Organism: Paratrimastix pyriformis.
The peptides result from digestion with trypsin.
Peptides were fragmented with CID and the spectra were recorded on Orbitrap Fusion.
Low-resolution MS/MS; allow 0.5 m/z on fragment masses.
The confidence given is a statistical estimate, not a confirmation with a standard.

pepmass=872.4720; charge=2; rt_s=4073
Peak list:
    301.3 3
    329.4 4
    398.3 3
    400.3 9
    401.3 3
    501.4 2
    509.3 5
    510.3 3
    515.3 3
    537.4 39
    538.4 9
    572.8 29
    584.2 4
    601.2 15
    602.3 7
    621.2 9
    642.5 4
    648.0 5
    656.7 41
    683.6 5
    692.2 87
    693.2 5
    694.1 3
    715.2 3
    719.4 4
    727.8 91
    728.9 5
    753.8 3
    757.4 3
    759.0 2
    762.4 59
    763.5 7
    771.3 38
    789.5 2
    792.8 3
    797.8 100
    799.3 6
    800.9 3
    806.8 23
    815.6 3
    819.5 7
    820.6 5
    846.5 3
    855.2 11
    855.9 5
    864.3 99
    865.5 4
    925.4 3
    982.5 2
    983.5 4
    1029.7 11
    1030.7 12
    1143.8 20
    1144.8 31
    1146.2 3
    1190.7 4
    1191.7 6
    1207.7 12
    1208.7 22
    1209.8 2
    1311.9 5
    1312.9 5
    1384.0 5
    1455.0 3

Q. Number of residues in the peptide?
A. A total of 16 residues.

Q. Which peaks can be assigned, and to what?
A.
301.3,a(1)
329.4,b(1)
400.3,b(2)
401.3,b(2) isotope
509.3,a(3)
537.4,b(3)
538.4,b(3) isotope
572.8,b(9)++
601.2,y(7)
602.3,y(7) isotope
621.2,b(10)++
656.7,b(11)++
692.2,b(12)++
727.8,b(13)++
762.4,b(5)
763.5,b(5) isotope
771.3,b(14)++
806.8,b(15)++
819.5,b(6)
864.3,precursor-NH3++
982.5,y(11)
1029.7,b(8)
1143.8,b(9)
1190.7,y(13)-NH3
1207.7,y(13)
1311.9,b(11)

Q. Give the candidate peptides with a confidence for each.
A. [TMT6plex]-VAHPQGPINPAAASAN 0.99

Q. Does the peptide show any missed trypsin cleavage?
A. No missed cleavages.

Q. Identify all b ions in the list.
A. b1, b2, b3, b5, b6, b8, b9, b10, b11, b12, b13, b14 and b15.